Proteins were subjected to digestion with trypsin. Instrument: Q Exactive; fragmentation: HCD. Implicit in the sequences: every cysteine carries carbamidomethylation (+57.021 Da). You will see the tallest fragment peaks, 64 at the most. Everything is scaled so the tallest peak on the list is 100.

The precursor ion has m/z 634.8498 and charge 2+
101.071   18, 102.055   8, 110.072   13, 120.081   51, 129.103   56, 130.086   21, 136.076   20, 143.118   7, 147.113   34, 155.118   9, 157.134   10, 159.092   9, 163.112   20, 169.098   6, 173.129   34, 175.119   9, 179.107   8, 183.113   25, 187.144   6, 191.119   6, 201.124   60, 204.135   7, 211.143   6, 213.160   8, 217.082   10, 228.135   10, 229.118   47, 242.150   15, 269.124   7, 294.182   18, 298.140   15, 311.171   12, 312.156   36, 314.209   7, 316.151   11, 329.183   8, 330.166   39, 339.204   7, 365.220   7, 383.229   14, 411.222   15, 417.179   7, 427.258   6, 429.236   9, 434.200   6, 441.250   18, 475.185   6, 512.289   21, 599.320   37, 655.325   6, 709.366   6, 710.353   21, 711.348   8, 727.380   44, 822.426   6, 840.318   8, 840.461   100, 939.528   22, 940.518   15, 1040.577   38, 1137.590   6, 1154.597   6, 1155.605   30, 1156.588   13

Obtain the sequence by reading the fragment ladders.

The precursor is at m/z 634.8498, its charge is 2+, and its neutral mass is 1267.685 Da.

The y series is read from the C-terminus and starts from water plus a proton (19.018):
y1 147.113: +128.095 = K
y2 294.182: +147.069 = F
y3 441.250: +147.068 = F
y4 512.289: +71.039 = A
y5 599.320: +87.031 = S
y6 727.380: +128.060 = Q
y7 840.461: +113.081 = L/I
y8 939.528: +99.067 = V
y9 1040.577: +101.049 = T
y10 1155.605: +115.028 = maybe D
Intact peptide (MH+) less the final y ion: 113.09 = L/I

b ladder, read from the N-terminal end, beginning with a proton (1.007):
b2 229.118: +228.111 = a gap consistent with D + L/I, or E + V, or M + P
b3 330.166: +101.048 = T
b4 429.236: +99.070 = V

From these steps alone: L[115.028]TVLQSAFFK. Each L may be isoleucine.

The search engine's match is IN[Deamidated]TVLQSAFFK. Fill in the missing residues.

115.028: N[Deamidated], 115.027 by calculation
The whole peptide comes to 1267.681 Da, against 1267.685 measured.

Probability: 0.99
Peak labels:
mz,ion
147.11,y1+
294.18,y2+
441.25,y3+
512.29,y4+
599.32,y5+
727.38,y6+
840.46,y7+
939.53,y8+
1040.58,y9+
1155.61,y10+
229.12,b2+
330.17,b3+
429.24,b4+
129.10,y1-H2O+
130.09,y1-NH3+
709.37,y6-H2O+
710.35,y6-NH3+
1137.59,y10-H2O+
312.16,b3-H2O+
411.22,b4-H2O+
201.12,a2+
213.16,VL internal
217.08,N[Deamidated]T internal
242.15,LQ internal
298.14,N[Deamidated]TV-H2O internal
311.17,LQS-H2O internal
314.21,TVL internal
316.15,N[Deamidated]TV internal
329.18,LQS internal
434.20,QSAF internal
101.07,Q immonium
120.08,F immonium